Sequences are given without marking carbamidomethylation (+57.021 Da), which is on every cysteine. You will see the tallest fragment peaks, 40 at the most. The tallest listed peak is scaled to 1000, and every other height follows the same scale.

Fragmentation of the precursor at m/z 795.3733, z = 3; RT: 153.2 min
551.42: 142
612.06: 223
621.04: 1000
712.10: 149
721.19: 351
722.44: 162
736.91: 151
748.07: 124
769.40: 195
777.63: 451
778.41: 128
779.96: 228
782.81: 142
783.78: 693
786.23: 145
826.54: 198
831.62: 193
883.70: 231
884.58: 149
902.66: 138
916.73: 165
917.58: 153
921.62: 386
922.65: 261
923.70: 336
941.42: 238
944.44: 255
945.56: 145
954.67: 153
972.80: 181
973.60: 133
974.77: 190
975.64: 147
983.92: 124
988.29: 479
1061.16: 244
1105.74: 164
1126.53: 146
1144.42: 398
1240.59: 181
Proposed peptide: SDGSAYSYISLPTTDPFYLMR, probability 0.90
Calculated mass: 2383.1042 Da | Mass error: -2.6 ppm | Matched intensity: 42% | Cleavages seen: 7 of 20 | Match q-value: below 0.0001 | Stretches of unproven order: S1-Y6, S7-Y8, S10-L11, P12-T14, P16-M20
Peak annotations:
* 826.54 = y6
* 941.42 = y7
* 1240.59 = y10
* 621.04 = y10²⁺
* 721.19 = y12²⁺
* 777.63 = y13²⁺
* 902.66 = y15²⁺
* 944.44 = b9
* 1144.42 = b11
* 779.96 = b15²⁺
* 1105.74 = b20²⁺
* 983.92 = y16²⁺ or b18²⁺
* 1126.53 = y9-NH3 or b11-H2O
* 945.56 = b9 13C

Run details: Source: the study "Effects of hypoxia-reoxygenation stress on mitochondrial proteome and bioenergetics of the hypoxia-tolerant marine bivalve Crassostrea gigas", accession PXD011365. Origin (species): Magallana gigas. Conditions of this sample: material: gill mitochondria; extract: phosphoprotein-enriched mitochondrial proteins. Digested with trypsin. Fragmentation | CID. Low-resolution MS/MS; allow 0.5 m/z on fragment masses.